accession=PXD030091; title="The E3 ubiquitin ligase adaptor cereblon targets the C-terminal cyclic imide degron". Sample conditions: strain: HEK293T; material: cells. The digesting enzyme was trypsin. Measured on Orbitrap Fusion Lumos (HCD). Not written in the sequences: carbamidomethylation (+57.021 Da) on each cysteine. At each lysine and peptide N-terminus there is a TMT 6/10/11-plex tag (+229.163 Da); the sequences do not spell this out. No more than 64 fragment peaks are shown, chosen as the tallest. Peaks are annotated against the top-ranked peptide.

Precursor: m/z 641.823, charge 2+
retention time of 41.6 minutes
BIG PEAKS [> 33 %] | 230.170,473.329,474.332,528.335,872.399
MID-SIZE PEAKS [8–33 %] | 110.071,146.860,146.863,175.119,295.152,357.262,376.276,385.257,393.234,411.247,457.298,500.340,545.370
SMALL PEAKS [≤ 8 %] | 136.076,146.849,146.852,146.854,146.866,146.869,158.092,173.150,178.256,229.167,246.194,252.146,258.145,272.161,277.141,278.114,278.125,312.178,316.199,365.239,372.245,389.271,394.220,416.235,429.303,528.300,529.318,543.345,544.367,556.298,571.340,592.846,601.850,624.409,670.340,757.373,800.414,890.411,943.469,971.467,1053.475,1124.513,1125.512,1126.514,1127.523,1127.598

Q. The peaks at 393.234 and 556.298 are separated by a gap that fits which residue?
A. The interval measures 163.064 and matches tyrosine (Y), residue mass 163.063.

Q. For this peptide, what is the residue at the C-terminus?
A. Arginine, symbol R.

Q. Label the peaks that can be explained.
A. cleaved tag = 230.170 | b5 = 872.399 | y1 = 175.119 | y3 = 411.247 | imm H = 110.071 | b1 = 393.234 | y2-NH3 = 295.152 | a1 = 365.239 | b6 = 971.467 | y7 = 890.411 | b2 = 556.298 | b3 = 670.340 | imm Y = 136.076 | b4 = 757.373 | y1-NH3 = 158.092 | a2 = 528.300 | y3-NH3 = 394.220 | y2 = 312.178 | a6 = 943.469

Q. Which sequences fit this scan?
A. YYNSDVHR (prob. 0.99)

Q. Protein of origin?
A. Spermidine synthase (SRM, P19623, Homo sapiens), residues 278 to 285; number of other genes with the same peptide: 1.

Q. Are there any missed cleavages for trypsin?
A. The peptide contains none.